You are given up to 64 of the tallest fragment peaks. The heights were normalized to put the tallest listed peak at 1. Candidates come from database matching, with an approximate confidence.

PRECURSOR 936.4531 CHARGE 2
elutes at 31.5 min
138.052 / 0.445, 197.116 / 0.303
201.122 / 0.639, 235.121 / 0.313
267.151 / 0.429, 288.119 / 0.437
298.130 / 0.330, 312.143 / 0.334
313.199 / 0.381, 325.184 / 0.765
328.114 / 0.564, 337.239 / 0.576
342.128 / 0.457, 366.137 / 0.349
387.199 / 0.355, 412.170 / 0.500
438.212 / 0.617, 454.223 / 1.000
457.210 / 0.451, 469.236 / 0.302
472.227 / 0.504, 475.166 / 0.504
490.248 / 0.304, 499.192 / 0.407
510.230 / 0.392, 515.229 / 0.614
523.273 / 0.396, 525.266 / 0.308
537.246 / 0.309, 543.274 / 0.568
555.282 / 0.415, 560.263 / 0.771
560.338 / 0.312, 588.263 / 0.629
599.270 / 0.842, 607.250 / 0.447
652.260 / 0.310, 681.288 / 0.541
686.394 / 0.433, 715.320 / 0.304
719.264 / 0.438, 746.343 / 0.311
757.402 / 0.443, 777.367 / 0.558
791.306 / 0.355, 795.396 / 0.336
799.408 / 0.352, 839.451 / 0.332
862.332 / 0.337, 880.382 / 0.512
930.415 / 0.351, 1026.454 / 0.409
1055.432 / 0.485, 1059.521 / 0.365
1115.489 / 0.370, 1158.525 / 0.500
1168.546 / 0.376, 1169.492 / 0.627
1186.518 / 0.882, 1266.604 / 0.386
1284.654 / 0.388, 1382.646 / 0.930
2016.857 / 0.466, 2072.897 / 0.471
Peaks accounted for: [(490.248, "y4"), (757.402, "y7 +APV"), (1284.654, "y13"), (588.263, "b5"), (1115.489, "b11"), (1186.518, "b12 +A"), (1382.646, "b14 +PV"), (472.227, "y4-H2O"), (1266.604, "y13-H2O"), (1026.454, "b10-H2O"), (1169.492, "b12-NH3"), (560.263, "a5"), (1158.525, "a12")]
Peptide candidates:
* FPDDLPGSNTAAPVQETL [60%]
Measured neutral mass: 1870.892 Da

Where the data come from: The material is from Homo sapiens. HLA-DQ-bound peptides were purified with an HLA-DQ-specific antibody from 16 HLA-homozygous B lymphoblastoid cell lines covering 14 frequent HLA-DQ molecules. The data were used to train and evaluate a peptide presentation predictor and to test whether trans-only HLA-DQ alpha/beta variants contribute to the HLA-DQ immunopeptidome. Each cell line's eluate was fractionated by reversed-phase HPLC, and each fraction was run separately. The sample: run type: fraction series; strain: IHW09052; material: HLA-homozygous B lymphoblastoid cells; medium: RPMI with 15% fetal bovine serum and sodium pyruvate; extract: HLA-DQ-bound peptides (SPVL3 antibody affinity eluate); fraction: RP-HPLC fraction 22. Peptides analyzed as is, no protease digest. Acquired on TripleTOF 5600.